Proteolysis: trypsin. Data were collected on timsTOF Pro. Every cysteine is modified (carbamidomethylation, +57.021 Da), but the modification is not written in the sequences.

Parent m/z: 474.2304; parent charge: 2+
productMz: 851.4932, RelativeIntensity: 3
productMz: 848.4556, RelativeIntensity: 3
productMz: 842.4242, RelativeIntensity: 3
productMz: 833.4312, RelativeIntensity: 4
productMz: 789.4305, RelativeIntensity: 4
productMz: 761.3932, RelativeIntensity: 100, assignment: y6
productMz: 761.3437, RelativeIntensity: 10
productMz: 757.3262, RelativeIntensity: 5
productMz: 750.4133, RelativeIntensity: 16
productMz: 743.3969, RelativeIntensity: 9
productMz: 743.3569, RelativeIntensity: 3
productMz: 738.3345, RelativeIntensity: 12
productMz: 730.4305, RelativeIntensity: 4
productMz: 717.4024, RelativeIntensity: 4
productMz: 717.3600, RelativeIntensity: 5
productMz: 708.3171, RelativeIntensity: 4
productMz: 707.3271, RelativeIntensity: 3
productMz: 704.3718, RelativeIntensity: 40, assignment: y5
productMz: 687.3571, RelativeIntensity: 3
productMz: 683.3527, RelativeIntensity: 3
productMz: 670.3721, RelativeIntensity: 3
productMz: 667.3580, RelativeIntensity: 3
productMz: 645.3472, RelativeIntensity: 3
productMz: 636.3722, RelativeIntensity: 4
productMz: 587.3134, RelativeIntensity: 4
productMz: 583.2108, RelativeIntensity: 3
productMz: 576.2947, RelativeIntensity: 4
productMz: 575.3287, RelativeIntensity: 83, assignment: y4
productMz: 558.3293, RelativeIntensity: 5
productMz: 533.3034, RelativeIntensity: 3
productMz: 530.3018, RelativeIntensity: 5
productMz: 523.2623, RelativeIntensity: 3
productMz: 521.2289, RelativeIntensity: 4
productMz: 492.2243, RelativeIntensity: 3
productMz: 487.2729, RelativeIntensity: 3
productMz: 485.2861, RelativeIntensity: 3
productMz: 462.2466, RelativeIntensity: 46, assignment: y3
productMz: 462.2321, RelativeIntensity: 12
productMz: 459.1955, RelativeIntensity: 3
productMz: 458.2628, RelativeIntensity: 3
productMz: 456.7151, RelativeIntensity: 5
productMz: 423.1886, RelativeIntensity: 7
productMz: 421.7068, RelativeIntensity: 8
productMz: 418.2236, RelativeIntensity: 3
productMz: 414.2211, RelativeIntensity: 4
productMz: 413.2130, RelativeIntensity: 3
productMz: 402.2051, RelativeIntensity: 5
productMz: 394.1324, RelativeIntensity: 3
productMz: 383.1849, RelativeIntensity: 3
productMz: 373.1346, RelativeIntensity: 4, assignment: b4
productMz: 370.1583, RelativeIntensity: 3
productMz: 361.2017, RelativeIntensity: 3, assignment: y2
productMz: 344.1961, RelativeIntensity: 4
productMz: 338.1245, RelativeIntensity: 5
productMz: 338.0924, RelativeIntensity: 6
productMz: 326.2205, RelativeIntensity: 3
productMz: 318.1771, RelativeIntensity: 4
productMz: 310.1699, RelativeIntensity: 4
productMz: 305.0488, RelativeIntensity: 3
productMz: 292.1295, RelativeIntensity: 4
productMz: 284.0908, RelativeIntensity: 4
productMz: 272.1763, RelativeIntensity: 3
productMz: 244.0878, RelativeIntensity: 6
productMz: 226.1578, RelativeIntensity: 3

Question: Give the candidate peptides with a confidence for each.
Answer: DAGEITWR
ID confidence: firm, 99%
Lower-ranked matches: none in contention